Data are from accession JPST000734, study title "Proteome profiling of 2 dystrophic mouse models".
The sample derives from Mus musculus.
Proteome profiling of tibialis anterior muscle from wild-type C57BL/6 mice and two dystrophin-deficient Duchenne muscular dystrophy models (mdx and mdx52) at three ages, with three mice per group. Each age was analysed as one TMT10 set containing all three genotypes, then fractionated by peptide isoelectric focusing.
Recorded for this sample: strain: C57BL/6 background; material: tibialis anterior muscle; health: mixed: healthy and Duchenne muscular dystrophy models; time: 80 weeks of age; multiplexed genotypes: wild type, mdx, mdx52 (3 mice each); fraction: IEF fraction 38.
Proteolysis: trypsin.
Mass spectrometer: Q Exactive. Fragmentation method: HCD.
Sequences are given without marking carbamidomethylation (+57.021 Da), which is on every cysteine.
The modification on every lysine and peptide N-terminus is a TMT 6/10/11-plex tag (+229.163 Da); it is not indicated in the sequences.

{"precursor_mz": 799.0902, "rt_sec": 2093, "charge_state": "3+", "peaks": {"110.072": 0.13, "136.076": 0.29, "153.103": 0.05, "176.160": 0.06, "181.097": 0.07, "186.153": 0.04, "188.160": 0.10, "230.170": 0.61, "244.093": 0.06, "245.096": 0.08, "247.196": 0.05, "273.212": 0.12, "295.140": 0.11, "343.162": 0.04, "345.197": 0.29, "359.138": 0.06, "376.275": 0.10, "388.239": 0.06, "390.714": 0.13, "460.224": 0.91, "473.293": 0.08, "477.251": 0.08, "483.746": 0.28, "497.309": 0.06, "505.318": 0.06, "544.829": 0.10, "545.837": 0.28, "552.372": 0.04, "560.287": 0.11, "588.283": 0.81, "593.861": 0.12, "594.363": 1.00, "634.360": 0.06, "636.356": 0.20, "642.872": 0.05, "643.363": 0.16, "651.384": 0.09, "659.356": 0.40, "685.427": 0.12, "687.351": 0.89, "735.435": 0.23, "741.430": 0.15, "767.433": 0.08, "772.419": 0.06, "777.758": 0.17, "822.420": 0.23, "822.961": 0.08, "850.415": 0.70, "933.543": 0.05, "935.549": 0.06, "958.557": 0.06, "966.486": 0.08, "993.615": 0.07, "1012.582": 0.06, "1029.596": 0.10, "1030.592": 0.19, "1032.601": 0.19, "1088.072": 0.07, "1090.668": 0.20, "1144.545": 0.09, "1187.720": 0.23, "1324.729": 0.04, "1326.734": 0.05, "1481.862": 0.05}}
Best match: DDQVYPM(ox)NPPKYD(-h2o)K
Confidence in the match: likely
Close rivals: DDQVYP(ox)MNPPKYD(-h2o)K - unlikely
Protein: Myosin-1 (Myh1, Q5SX40) | Location: 74-87 | Protein's organism: Mus musculus
Identified fragments, taking the likeliest candidate:
- imm(Y), 136.076
- tag ion, 230.170
- internal DQ, 244.093
- internal PM(ox), 245.096
- internal DQV, 343.162
- b_1+, 345.197
- internal PM(ox)N, 359.138
- y_1+, 376.275
- b_2+, 460.224
- y_2+, 473.293
- y_4++, 497.309
- y_5++, 545.837
- internal PPK, 552.372
- a_3+, 560.287
- b_3+, 588.283
- y_6++, 594.363
- y_3+, 636.356
- y_7-NH3++, 642.872
- y_7++, 651.384
- a_4+, 659.356
- b_4+, 687.351
- parent-CH4SO+++, 777.758
- a_5+, 822.420
- b_5+, 850.415
- y_4+, 993.615
- y_5+, 1090.668
- b_8-CH4SO+, 1144.545
- y_6+, 1187.720
- y_9-CH4SO+, 1481.862